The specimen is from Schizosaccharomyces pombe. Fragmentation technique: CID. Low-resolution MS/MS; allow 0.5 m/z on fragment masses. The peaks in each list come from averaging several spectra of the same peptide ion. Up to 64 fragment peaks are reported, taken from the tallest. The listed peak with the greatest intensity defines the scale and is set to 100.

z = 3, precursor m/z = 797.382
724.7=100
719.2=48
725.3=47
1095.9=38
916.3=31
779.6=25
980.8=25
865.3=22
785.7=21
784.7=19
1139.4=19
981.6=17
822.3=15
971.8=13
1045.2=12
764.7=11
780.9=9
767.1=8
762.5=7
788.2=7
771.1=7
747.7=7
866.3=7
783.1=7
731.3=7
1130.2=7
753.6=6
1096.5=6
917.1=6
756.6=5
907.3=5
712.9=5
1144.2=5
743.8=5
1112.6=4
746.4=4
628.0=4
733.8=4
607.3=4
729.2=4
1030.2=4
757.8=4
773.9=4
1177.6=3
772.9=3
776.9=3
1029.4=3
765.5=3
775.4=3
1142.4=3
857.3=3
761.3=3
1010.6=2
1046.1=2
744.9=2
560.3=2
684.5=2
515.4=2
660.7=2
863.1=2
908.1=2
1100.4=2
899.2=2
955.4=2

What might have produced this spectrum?
ISTEETSDTNVALNNTSEISHK
How sure: firm, 99%

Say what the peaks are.
mz,ion
560.3,b5+
764.7,y14++
822.3,y15++
865.3,y16++
916.3,y17++
971.8,y18-H2O++ or y18-NH3++
980.8,y18++
1029.4,y9+
1045.2,y19++ or b20-H2O++
1095.9,y20++
1139.4,y21++
1177.6,b11+

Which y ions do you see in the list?
y9, y14, y15, y16, y17, y18, y20 and y21.

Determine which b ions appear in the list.
b5 and b11.

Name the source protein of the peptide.
HMG box-containing protein C10F6.08c (SPAC10F6.08c, O42648), residues 109 to 130.

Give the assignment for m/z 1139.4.
The ion y21++ accounts for m/z 1139.4: the last 21 residues (STEETSDTNVALNNTSEISHK), charge 2+.